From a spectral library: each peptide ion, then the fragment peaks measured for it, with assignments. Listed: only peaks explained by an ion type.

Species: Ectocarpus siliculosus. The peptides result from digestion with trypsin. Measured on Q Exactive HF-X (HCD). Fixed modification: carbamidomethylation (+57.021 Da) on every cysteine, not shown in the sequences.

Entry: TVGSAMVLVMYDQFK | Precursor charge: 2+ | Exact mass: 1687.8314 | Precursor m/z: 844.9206
idx|Peak m/z|I(rel) %|Annotation
1|120.08|88|imm F
2|129.10|93|y1-18
3|136.08|97|imm Y
4|147.11|33|y1
5|173.13|100|a2
6|201.12|51|b2
7|258.15|28|b3
8|831.37|36|y6
9|930.44|42|y7
10|1043.52|52|y8
11|1142.58|30|y9
12|1488.71|30|y13
$$$$
Match confidence: very high, 99%

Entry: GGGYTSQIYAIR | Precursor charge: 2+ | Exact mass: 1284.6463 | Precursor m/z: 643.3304
idx|Peak m/z|I(rel) %|Annotation
1|101.07|5|imm Q
2|115.05|6|b2
3|136.08|100|imm Y
4|172.07|11|b3
5|175.12|28|y1
6|193.10|18|int. GY-28
7|221.09|5|int. GY
8|237.12|5|int. YT-28
9|265.12|6|int. YT
10|288.20|8|y2
11|307.14|38|a4
12|335.14|6|b4
13|359.24|20|y3
14|408.19|9|a5
15|418.17|6|b5-18
16|436.18|8|b5
17|522.30|37|y4
18|635.39|26|y5
19|763.45|24|y6
20|850.48|59|y7
21|951.53|60|y8
$$$$
Match confidence: very high, 99%

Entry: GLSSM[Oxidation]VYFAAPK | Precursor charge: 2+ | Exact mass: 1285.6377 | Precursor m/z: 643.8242
idx|Peak m/z|I(rel) %|Annotation
1|120.08|60|imm F
2|129.10|54|y1-18
3|130.09|13|y1-17
4|136.08|32|imm Y
5|143.12|100|a2
6|147.11|27|y1
7|169.10|11|int. AP
8|171.11|54|b2
9|226.15|11|y2-18
10|235.07|11|int. SM[Oxidation]
11|240.14|13|b3-18
12|244.17|80|y2
13|258.14|11|b3
14|315.20|27|y3
15|386.24|15|y4
16|533.31|24|y5
17|696.37|41|y6
18|795.44|33|y7
19|1116.54|13|y10
$$$$
Match confidence: very high, 99%

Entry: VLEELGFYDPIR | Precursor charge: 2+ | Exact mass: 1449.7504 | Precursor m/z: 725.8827
idx|Peak m/z|I(rel) %|Annotation
1|102.06|6|imm E
2|120.08|18|imm F
3|136.08|8|imm Y
4|175.12|16|y1
5|185.16|80|a2
6|213.09|3|int. DP
7|213.16|59|b2
8|215.14|10|int. LE-28
9|231.10|5|int. EE-28
10|241.08|6|int. EE-18
11|243.13|21|int. LE
12|259.09|22|int. EE
13|342.20|21|b3
14|354.16|7|int. LEE-18
15|368.23|6|y3-17
16|372.18|25|int. LEE
17|385.26|83|y3
18|443.25|5|a4
19|471.24|18|b4
20|485.26|7|int. LEEL
21|500.28|14|y4
22|663.35|24|y5
23|810.41|21|y6
24|867.44|100|y7
25|980.52|34|y8
26|1109.56|27|y9
27|1220.59|4|y10-18
28|1238.61|34|y10
$$$$
Match confidence: very high, 99%